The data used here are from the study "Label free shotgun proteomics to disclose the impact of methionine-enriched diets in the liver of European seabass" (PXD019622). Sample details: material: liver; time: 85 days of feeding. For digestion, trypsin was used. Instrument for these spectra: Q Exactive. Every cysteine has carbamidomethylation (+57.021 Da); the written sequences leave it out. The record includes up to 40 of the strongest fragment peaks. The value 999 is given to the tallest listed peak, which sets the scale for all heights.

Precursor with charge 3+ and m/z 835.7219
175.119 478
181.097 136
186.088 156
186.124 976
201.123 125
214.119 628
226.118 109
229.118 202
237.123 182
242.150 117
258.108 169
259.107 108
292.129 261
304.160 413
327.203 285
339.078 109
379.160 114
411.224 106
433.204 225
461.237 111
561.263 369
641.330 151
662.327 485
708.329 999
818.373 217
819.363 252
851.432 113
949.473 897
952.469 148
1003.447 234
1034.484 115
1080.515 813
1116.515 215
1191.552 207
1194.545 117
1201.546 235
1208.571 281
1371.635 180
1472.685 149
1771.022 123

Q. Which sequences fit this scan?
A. NVIGQEGMGFTYQMLQFQEER - 99%

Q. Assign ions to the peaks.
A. y1 (175.119); internal GQ (186.088); a2 (186.124); b2 (214.119); internal LQ (242.150); internal QE (258.108); internal YQ (292.129); y2 (304.160); b3 (327.203); y3 (433.204); y4 (561.263); b6 (641.330); y5 (708.329); y6-H2O (818.373); y6-NH3 (819.363); y7 (949.473); y8 (1080.515); b11-H2O (1116.515); y9-NH3 (1191.552); y9 (1208.571); y10 (1371.635); y11 (1472.685)

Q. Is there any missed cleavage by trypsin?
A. Missed sites: 0.

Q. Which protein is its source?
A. Zgc:85777 (zgc:85777, A0A8P4FYT5), residues 274 to 294.